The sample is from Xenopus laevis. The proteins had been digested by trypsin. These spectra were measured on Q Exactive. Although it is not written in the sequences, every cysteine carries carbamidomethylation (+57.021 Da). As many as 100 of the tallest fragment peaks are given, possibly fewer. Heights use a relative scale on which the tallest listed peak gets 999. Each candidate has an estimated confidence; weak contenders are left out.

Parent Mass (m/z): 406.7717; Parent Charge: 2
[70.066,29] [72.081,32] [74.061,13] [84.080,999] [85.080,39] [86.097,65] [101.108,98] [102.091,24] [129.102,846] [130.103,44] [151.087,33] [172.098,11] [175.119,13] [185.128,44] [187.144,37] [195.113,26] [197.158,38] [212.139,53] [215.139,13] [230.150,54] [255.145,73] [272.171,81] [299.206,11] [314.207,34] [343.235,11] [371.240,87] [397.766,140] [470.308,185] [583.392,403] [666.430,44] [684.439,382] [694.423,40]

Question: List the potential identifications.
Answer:
1) KTLVVPR (99%)

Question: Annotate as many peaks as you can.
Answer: [(70.066, "imm P"), (72.081, "imm V"), (74.061, "imm T"), (84.080, "imm K-NH3"), (86.097, "imm L/I"), (101.108, "a1"), (175.119, "y1"), (187.144, "internal TL-CO"), (212.139, "b2-H2O"), (215.139, "internal TL"), (230.150, "b2"), (255.145, "y2-NH3"), (272.171, "y2"), (314.207, "internal TLV"), (343.235, "b3"), (371.240, "y3"), (397.766, "p-H2O^2+"), (470.308, "y4"), (583.392, "y5"), (666.430, "y6-H2O"), (684.439, "y6")]

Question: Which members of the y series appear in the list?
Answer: y1, y2, y3, y4, y5 and y6.

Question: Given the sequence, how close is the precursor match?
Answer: Calculated m/z: 406.7713; error: +1.1 ppm.